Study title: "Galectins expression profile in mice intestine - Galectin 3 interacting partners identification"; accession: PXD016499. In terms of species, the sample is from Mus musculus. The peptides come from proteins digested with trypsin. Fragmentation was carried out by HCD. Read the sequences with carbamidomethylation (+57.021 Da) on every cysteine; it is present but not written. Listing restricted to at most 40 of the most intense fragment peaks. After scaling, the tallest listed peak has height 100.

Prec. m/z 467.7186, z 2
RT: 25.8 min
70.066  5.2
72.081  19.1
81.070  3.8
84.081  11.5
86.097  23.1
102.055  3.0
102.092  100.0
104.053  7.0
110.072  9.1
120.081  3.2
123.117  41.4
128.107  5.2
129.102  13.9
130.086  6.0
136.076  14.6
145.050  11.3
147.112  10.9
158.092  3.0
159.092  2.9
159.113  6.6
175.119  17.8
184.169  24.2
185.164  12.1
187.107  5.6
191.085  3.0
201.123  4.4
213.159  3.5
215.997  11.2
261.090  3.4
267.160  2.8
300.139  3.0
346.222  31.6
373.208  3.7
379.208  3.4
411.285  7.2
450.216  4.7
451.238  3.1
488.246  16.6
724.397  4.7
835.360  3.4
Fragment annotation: 70.066 is P immonium | 72.081 is V immonium | 102.055 is E immonium | 104.053 is M immonium | 158.092 is y(1)-NH3 | 159.113 is a(2) | 175.119 is y(1) | 187.107 is b(2) | 300.139 is b(3)-H2O | 488.246 is y(4) | 835.360 is y(7)
Match: VSMEPSER
How sure: almost certain, 98%
Modified residues: none
Precursor error: +0.1 ppm
Matched intensity: 19%
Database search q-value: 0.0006
Neutral mass: 933.423 Da
Stretches of unproven order: M3-E4, P5-E7